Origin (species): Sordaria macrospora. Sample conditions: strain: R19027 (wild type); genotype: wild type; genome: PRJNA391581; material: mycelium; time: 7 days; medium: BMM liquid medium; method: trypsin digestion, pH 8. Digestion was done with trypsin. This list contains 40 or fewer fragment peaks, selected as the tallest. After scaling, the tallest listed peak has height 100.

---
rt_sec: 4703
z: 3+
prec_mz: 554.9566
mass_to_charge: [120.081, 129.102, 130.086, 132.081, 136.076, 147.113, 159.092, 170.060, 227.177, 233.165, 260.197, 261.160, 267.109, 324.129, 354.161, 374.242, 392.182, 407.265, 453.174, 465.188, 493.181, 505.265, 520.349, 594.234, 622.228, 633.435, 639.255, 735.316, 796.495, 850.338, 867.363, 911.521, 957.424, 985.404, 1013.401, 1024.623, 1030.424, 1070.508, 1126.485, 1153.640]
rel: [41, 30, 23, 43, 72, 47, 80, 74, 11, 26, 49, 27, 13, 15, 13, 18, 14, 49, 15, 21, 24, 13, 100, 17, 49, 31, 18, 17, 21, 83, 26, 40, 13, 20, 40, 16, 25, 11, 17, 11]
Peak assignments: 120.081 immonium F; 129.102 y1-H2O; 130.086 y1-NH3; 136.076 immonium Y; 147.113 y1; 159.092 immonium W; 227.177 int(IL); 233.165 int(LF-CO); 260.197 y2; 261.160 int(LF); 267.109 int(EH); 324.129 int(GEH); 374.242 int(ILF); 392.182 int(IDY); 407.265 y3; 453.174 int(GEHE); 505.265 int(IDYI); 520.349 y4; 633.435 y5; 639.255 b5; 796.495 y6; 867.363 b7; 911.521 y7; 1030.424 b8; 1153.640 y9
Candidates:
  WGEHEIDYILFIK (prob. 99%)
PTMs: none; Elemental formula: C81H115N17O21; Theoretical neutral mass: 1661.8453 Da; Error: +1.6 ppm; Matched intensity: 64%; Cleavages seen: 9 of 12; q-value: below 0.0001; Neutral mass: 1661.848 Da; Order not fixed by the main ion series: W1-H4